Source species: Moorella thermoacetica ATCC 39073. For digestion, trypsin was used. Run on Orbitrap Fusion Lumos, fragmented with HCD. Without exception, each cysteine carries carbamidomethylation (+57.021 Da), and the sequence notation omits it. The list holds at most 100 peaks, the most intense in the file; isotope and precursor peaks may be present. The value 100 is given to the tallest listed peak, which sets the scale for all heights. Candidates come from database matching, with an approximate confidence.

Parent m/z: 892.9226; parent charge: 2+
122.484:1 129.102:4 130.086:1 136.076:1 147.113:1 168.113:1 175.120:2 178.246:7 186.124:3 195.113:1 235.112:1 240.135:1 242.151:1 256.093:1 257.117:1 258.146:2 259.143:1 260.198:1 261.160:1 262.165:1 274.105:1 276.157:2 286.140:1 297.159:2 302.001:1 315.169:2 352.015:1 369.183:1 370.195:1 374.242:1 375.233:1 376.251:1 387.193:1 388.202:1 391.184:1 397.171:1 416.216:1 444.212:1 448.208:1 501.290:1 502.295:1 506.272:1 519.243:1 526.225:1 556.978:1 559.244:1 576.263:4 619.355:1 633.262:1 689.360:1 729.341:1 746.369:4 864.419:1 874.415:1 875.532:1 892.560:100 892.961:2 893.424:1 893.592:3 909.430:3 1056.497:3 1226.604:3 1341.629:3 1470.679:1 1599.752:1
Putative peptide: GKEEN(deam)GIFYGLGAGDEK
Confidence: high, 99%
Next best: n/a
Modifications: deamidation on N5 | Monoisotopic mass: 1783.8265 Da | Mass error: +2.3 ppm | Matched intensity: 26% | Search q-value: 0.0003 | Observed mass: 1783.831 Da | Residues the ladder does not order: G6-I7
Peak assignments: 129.102 [y1-H2O] | 746.369 [y8] | 576.263 [y6] | 1056.497 [y10] | 186.124 [b2] | 1226.604 [y12] | 909.430 [y9] | 1341.629 [y13] | 276.157 [y2] | 297.159 [b3-H2O] | 258.146 [y2-H2O] | 315.169 [b3] | 448.208 [y4] | 689.360 [y7] | 519.243 [y5] | 147.113 [y1] | 559.244 [b5] | 1470.679 [y14] | 1599.752 [y15] | 729.341 [b7] | 444.212 [b4] | 261.160 [int(IF)] | 286.140 [int(N(deam)GI)] | 130.086 [y1-NH3] | 242.151 [int(LGA)] | 864.419 [y16++] | 416.216 [a4] | 391.184 [y3] | 136.076 [imm(Y)] | 168.113 [b2-H2O]